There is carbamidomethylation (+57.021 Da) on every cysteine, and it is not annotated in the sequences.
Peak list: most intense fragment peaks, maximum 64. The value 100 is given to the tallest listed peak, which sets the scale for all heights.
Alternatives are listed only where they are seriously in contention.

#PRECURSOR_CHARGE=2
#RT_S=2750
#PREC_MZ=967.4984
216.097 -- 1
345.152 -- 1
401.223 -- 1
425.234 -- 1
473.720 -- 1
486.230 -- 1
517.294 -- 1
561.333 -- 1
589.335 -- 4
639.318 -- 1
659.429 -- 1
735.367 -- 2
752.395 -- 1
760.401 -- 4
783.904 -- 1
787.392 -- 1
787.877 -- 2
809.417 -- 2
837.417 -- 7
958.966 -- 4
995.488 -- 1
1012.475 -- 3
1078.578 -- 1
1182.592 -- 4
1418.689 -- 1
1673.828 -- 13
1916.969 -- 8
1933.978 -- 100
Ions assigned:
517.29	y5
760.40	y7
1012.48	y9
1182.59	y11
1673.83	y15
837.42	y15++
589.34	b5
752.40	b6
809.42	b7
735.37	b6-NH3
958.97	parent-NH3++
1933.98	parent
Proposed peptide: IFTNLYGLHDWGLEGAK
Probability: 0.90
PTMs: none
Molecular formula: C91H132N22O25
Precursor error: +4.6 ppm
Intensity explained: 85%
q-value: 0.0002
Source protein: NADH-quinone oxidoreductase subunit F (nuoF, A0A0H3C9B9)
Location: 11-27
Species: Caulobacter vibrioides
Measured neutral mass: 1932.982 Da
Order taken from the database: I1-F2, T3-L5, H9-D10, W11-G12, L13-K17

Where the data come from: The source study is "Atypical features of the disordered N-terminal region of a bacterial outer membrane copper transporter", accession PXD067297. Species sampled: Caulobacter vibrioides NA1000. Recorded for this sample: strain: NA1000; medium: PYE. Protease: trypsin. For these measurements the instrument was timsTOF Pro.